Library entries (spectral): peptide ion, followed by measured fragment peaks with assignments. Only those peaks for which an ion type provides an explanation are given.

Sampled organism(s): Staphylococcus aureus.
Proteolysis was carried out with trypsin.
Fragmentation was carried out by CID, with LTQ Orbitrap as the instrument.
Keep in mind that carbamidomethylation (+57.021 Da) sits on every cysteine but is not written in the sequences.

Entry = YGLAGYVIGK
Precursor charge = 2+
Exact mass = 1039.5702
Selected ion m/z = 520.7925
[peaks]
185.129 = 2 [int LA] | 186.124 = 1 [y2-H2O] | 193.097 = 2 [a2] | 204.134 = 9 [y2] | 221.092 = 19 [b2] | 242.150 = 3 [int GLA] | 292.130 = 2 [int AGY] | 317.219 = 9 [y3] |
334.177 = 30 [b3] | 377.219 = 14 [a4] | 405.214 = 27 [b4] | 410.750 = 13 [y8++] | 416.287 = 6 [y4] | 434.241 = 4 [a5] | 462.235 = 6 [b5] | 511.788 = 7 [p-H2O++] |
512.282 = 7 [p-NH3++] | 579.351 = 12 [y5] | 597.304 = 1 [a6] | 625.303 = 4 [b6] | 636.372 = 100 [y6] | 696.371 = 2 [a7] | 707.409 = 97 [y7] | 724.367 = 10 [b7] |
809.455 = 3 [a8] | 819.443 = 2 [b8-H2O] | 820.494 = 29 [y8] | 837.450 = 18 [b8] | 877.515 = 14 [y9] | 894.472 = 2 [b9]
P(correct): 99%

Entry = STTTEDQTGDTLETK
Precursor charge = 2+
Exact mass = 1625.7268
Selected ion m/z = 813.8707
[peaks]
377.203 = 14 [y3] | 490.288 = 15 [y4] | 520.222 = 11 [b5] | 591.336 = 26 [y5] | 635.253 = 10 [b6] | 669.306 = 15 [y12++] | 706.363 = 14 [y6] | 710.827 = 28 [y13-H2O++] |
719.831 = 31 [y13++] | 745.300 = 11 [b7-H2O] | 763.310 = 13 [b7] | 763.385 = 66 [y7] | 804.866 = 100 [p-H2O++] | 846.349 = 14 [b8-H2O] | 864.357 = 25 [b8] | 864.434 = 35 [y8] |
992.491 = 22 [y9] | 1036.404 = 17 [b10] | 1107.517 = 68 [y10] | 1232.533 = 15 [b12-H2O] | 1236.556 = 17 [y11] | 1237.567 = 19 [y11 M+1] | 1250.540 = 9 [b12] | 1337.601 = 25 [y12] |
1379.582 = 30 [b13] | 1480.635 = 10 [b14]
P(correct): 99%

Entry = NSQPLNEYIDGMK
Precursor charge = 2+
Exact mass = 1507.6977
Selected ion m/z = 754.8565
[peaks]
312.130 = 2 [b3-H2O] | 313.114 = 2 [b3-NH3] | 330.141 = 7 [b3] | 335.175 = 2 [y3] | 450.202 = 4 [y4] | 540.278 = 1 [b5] | 563.286 = 3 [y5] | 590.289 = 6 [y10++] |
637.295 = 1 [b6-NH3] | 645.313 = 6 [y11-H2O++] | 645.812 = 6 [y11-NH3++] | 654.319 = 12 [b6] | 697.835 = 2 [y12++] | 726.350 = 7 [y6] | 745.851 = 14 [p-H2O++] | 766.338 = 2 [b7-NH3] |
783.362 = 1 [b7] | 855.392 = 5 [y7] | 969.435 = 7 [y8] | 1042.486 = 1 [b9-NH3] | 1059.509 = 2 [b9] | 1082.518 = 2 [y9] | 1162.556 = 2 [y10-NH3] | 1174.538 = 2 [b10] |
1179.571 = 100 [y10] | 1307.632 = 2 [y11] | 1345.579 = 1 [b12-NH3] | 1362.599 = 2 [b12]
P(correct): 99%